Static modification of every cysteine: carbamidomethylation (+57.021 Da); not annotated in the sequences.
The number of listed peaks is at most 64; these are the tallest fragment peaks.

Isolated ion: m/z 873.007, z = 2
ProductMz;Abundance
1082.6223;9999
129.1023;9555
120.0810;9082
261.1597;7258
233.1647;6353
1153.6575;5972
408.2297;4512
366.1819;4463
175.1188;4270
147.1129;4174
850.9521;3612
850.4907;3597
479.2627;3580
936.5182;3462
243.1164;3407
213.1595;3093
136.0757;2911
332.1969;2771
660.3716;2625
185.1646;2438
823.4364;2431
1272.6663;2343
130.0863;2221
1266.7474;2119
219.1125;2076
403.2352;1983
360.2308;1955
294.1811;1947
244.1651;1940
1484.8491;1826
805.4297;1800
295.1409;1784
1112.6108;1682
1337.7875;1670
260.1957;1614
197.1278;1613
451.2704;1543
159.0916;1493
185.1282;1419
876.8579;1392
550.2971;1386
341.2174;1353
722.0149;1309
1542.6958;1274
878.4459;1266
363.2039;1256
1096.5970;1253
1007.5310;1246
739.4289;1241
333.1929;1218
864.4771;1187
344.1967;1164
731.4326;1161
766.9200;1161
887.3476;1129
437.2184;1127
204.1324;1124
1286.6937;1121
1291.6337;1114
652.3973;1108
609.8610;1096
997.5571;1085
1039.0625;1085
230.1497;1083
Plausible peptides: {"IFFALAPVFSTKYLK": "near certain"}
Modified residues: none
Calculated monoisotopic mass: 1743.9964 Da
Residues whose order the peaks leave open: I1-F2, P7-F9, T11-Y13
Fragment assignments: 147.11 = y1 +K | 260.20 = y2 +L | 652.40 = y5 +TKY | 739.43 = y6 +S | 1082.62 = y9 +PVF | 1153.66 = y10 +A | 1266.75 = y11 +L | 1337.79 = y12 +A | 1484.85 = y13 +F | 261.16 = b2 +IF | 408.23 = b3 +F | 479.26 = b4 +A | 129.10 = y1-H2O | 130.09 = y1-NH3 | 233.16 = a2 | 451.27 = a4 | 864.48 = precursor-NH3++ | 185.13 = internal AL | 197.13 = internal PV | 219.11 = internal FA | 230.15 = internal TK | 295.14 = internal FF | 332.20 = internal FAL | 344.20 = internal PVF | 366.18 = internal FFA | 403.24 = internal FALA | 660.37 = internal PVFSTK | 120.08 = immonium F | 136.08 = immonium Y

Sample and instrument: The sample: run type: standard. Fragmentation by HCD. These are synthetic peptides, not a digest.